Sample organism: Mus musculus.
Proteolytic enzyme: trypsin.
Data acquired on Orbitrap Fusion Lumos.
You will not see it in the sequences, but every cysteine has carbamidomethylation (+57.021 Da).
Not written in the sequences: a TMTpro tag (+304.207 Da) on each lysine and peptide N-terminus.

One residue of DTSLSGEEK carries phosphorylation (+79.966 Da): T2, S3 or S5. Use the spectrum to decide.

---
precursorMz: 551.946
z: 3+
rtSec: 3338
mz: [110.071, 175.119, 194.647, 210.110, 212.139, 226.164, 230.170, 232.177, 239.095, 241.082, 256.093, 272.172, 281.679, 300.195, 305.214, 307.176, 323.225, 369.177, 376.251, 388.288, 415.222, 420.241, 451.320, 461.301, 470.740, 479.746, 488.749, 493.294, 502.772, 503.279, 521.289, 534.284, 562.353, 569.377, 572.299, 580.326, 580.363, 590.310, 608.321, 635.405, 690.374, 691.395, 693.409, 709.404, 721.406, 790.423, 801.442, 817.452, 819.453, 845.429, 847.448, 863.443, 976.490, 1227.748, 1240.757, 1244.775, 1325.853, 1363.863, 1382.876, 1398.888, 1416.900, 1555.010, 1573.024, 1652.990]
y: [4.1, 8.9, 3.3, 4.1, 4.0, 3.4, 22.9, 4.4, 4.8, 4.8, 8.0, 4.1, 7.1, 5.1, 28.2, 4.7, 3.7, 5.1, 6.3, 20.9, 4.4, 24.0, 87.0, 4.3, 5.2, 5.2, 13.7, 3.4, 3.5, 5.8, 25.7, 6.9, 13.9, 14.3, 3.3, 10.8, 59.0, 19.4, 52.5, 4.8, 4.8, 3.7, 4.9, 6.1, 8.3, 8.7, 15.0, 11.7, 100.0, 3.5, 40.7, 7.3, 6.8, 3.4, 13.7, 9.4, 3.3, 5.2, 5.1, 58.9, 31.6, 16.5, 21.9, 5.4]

With the modification on S5 there is a fit to b(3) at 608.321 and b(4) at 721.406; with it on S3 there is not. A fit to b(2) at 521.289, b(3) at 608.321 and b(4) at 721.406 is obtained with S5 and not with T2. site: S5 | peptide: DTSLS[+79.9663]GEEK.

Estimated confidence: high, 99%
Fragment matches: 226.164 y(1)^2+ | 281.679 y(2)-18^2+ | 305.214 tag ion | 420.241 b(1) | 451.320 y(1) | 493.294 a(2) | 503.279 b(2)-18 | 521.289 b(2) | 562.353 y(2)-18 | 580.326 a(3) | 580.363 y(2) | 590.310 b(3)-18 | 608.321 b(3) | 691.395 y(3)-18 | 693.409 a(4) | 709.404 y(3) | 721.406 b(4) | 790.423 b(5)-98 | 847.448 b(6)-98 | 976.490 b(7)-98